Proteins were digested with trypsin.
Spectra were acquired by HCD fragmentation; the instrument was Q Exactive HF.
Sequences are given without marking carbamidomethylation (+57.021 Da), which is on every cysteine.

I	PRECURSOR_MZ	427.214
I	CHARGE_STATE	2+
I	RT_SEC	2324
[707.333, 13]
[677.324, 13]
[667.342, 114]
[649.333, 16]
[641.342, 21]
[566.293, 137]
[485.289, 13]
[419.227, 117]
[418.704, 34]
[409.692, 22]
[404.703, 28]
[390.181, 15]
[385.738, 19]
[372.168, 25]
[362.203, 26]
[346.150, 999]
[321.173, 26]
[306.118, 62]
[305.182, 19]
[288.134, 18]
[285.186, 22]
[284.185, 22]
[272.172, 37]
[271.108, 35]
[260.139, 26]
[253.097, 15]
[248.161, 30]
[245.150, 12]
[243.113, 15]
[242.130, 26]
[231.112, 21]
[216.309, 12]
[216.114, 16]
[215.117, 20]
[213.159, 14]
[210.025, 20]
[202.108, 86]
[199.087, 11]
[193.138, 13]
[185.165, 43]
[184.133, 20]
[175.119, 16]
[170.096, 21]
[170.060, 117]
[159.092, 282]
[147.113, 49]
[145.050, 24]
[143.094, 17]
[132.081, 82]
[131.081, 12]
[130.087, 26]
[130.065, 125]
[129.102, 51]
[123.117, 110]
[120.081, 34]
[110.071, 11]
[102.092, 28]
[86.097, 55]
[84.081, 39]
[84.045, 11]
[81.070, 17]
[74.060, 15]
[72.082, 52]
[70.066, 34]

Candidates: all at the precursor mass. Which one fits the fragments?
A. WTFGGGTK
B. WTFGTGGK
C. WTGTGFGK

Final answer: A, WTFGGGTK.

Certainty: 0.99
Assigned peaks: imm W 159.09 | y6 566.29 | y5 419.23 | y7 667.34 | y1-H2O 129.10 | y1 147.11 | imm K-NH3 84.08 | imm F 120.08 | precursor-NH3^2 418.70 | y2 248.16 | y1-NH3 130.09 | y4 362.20 | a2 260.14 | y3 305.18 | b2 288.13 | y7-H2O 649.33 | imm T 74.06